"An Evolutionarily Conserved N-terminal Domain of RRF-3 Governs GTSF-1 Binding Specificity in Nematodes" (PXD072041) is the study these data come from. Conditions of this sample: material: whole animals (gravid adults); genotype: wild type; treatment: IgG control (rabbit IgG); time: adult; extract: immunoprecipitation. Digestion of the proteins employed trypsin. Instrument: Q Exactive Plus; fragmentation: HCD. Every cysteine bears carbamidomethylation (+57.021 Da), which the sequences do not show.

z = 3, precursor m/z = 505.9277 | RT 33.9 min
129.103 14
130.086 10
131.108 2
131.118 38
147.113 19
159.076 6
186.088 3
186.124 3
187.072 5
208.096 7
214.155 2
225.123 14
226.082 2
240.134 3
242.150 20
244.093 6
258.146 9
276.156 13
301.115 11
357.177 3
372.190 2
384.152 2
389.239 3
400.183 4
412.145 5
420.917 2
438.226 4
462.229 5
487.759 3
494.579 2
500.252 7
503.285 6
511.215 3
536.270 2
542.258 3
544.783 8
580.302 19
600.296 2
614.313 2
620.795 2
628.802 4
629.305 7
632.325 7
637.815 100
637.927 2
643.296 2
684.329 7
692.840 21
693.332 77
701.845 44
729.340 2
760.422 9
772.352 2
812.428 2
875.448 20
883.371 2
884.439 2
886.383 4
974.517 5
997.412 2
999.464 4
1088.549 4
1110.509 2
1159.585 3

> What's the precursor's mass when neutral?
From (m/z − 1.00728) × 3 we get 1514.761 Da.

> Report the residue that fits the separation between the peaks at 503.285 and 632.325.
Observed difference: 129.040. Matching residue: glutamate (E). Residue mass: 129.043.

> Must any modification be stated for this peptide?
No.

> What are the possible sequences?
LQDANVDKENIEK
Confidence: very strong

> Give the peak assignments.
129.103 [y1-H2O], 130.086 [y1-NH3], 147.113 [y1], 159.076 [internal-DA-CO], 186.088 [internal-AN], 187.072 [internal-DA], 214.155 [a2], 225.123 [b2-NH3], 242.150 [b2], 244.093 [internal-QD], 258.146 [y2-H2O], 276.156 [y2], 301.115 [internal-DAN], 357.177 [b3], 372.190 [internal-KEN], 389.239 [y3], 400.183 [internal-DANV], 438.226 [y7(2+)], 487.759 [y8(2+)], 500.252 [p-NH3(3+)], 503.285 [y4], 536.270 [y9-NH3(2+)], 542.258 [b5], 544.783 [y9(2+)], 580.302 [y10(2+)], 614.313 [y5-H2O], 629.305 [y11-NH3(2+)], 632.325 [y5], 637.815 [y11(2+)], 692.840 [y12-H2O(2+)], 693.332 [y12-NH3(2+)], 701.845 [y12(2+)], 760.422 [y6], 875.448 [y7], 884.439 [b8], 974.517 [y8], 1088.549 [y9], 1110.509 [b10-NH3]